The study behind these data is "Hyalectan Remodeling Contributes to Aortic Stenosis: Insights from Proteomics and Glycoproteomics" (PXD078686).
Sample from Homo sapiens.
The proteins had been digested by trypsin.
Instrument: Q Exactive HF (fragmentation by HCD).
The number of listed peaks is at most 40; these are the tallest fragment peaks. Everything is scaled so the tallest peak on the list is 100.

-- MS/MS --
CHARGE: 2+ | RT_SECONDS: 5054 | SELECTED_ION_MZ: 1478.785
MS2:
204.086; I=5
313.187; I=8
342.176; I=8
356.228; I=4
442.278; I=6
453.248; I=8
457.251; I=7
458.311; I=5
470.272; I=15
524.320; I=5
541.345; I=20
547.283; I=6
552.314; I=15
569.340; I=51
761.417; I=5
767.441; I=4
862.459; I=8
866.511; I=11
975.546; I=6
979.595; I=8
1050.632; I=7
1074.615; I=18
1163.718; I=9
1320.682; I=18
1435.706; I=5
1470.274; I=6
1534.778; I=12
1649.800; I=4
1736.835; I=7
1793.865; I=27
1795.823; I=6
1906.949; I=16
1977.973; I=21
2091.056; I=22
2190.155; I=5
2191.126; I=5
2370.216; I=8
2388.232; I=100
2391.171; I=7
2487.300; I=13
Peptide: KQNVVPTVLALGSDVDMDVLTTLSLGDR
Estimated confidence: 99%
Other contenders: n/a
Mods: none
Explained intensity: 91%
Neutral mass: 2955.555 Da
Order not fixed by the main ion series: K1-V4, P6-T7, M17-D18, T22-L23, S24-R28
Peak annotations:
547.28  y5
761.42  y7 +TL
862.46  y8 +T
975.55  y9 +L
1074.62  y10 +V
1320.68  y12 +MD
1435.71  y13 +D
1534.78  y14 +V
1649.80  y15 +D
1736.84  y16 +S
1793.87  y17 +G
1906.95  y18 +L
1977.97  y19 +A
2091.06  y20 +L
2388.23  y23 +PTV
2487.30  y24 +V
470.27  b4
569.34  b5 +V
767.44  b7 +PT
866.51  b8 +V
979.60  b9 +L
1050.63  b10 +A
1163.72  b11 +L
2370.22  y23-H2O
453.25  b4-NH3
552.31  b5-NH3
442.28  a4
541.35  a5
1470.27  precursor-NH3^2
313.19  int. NVV
342.18  int. QNV